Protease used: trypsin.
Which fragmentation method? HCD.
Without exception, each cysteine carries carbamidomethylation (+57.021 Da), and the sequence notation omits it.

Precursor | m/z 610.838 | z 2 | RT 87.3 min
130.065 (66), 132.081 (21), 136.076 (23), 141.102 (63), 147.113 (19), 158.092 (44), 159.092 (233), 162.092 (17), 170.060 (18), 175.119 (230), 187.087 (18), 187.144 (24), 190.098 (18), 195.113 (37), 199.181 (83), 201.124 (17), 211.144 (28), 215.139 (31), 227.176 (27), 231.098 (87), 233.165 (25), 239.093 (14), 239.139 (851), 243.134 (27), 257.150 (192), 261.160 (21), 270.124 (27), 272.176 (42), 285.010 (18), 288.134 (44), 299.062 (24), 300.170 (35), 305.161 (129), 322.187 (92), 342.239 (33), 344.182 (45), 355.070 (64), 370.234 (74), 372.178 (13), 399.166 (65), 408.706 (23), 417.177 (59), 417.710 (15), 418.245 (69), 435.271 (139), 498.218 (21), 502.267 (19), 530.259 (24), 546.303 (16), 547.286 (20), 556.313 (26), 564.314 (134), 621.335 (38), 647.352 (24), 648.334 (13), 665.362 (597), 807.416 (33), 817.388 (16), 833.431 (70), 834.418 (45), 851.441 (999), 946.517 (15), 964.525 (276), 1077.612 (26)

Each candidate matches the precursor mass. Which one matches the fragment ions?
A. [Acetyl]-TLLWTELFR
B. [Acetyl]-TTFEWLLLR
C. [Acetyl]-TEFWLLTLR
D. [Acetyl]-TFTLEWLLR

[Acetyl]-TLLWTELFR, labeled A.

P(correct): 99%
Peak labels: 158.09 [y1-NH3] | 159.09 [immonium W] | 175.12 [y1] | 199.18 [internal-LL-CO] | 215.14 [internal-EL-CO] | 227.18 [internal-LL] | 231.10 [internal-TE] | 233.17 [internal-LF-CO] | 239.14 [b2-H2O] | 243.13 [internal-EL] | 257.15 [b2] | 261.16 [internal-LF] | 270.12 [internal-WT-H2O] | 272.18 [internal-LW-CO] | 288.13 [internal-WT] | 300.17 [internal-LW] | 305.16 [y2-NH3] | 322.19 [y2] | 342.24 [a3] | 344.18 [internal-TEL] | 370.23 [b3] | 399.17 [internal-WTE-H2O] | 417.18 [internal-WTE] | 417.71 [y6-NH3^2] | 418.25 [y3-NH3] | 435.27 [y3] | 530.26 [internal-LWTE] | 546.30 [y4-H2O] | 547.29 [y4-NH3] | 556.31 [b4] | 564.31 [y4] | 647.35 [y5-H2O] | 648.33 [y5-NH3] | 665.36 [y5] | 833.43 [y6-H2O] | 834.42 [y6-NH3] | 851.44 [y6] | 946.52 [y7-H2O] | 964.53 [y7] | 1077.61 [y8]